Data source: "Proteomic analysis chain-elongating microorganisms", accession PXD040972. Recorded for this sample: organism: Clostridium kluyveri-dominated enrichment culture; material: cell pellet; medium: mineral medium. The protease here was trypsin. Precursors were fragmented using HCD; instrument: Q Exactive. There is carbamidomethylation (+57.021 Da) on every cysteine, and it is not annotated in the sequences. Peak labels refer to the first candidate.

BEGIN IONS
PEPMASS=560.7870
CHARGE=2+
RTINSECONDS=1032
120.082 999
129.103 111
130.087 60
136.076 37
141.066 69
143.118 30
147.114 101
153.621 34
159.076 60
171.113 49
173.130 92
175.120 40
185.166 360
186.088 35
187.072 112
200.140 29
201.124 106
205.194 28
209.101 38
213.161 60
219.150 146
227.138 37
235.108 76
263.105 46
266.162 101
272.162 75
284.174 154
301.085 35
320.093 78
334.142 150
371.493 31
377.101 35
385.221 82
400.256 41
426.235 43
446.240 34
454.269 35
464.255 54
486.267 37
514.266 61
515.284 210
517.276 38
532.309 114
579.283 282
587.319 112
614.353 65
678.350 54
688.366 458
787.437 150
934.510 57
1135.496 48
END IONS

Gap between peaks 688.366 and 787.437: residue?
The difference is 99.071, which corresponds to valine (V), residue mass 99.068.

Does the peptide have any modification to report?
Modifications to report: none.

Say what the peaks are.
mz,ion
147.114,y1 +K
284.174,y2 +H
385.221,y3 +T
486.267,y4 +T
587.319,y5 +T
688.366,y6 +T
787.437,y7 +V
934.510,y8 +F
187.072,b2 +AD
334.142,b3 +F
129.103,y1-H2O
130.087,y1-NH3
266.162,y2-H2O
159.076,a2
173.130,internal VT-CO
201.124,internal VT
235.108,internal DF-CO
263.105,internal DF
120.082,Imm-F

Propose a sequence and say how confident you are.
ADFVTTTTHK
Certainty: 99%
Other contenders: none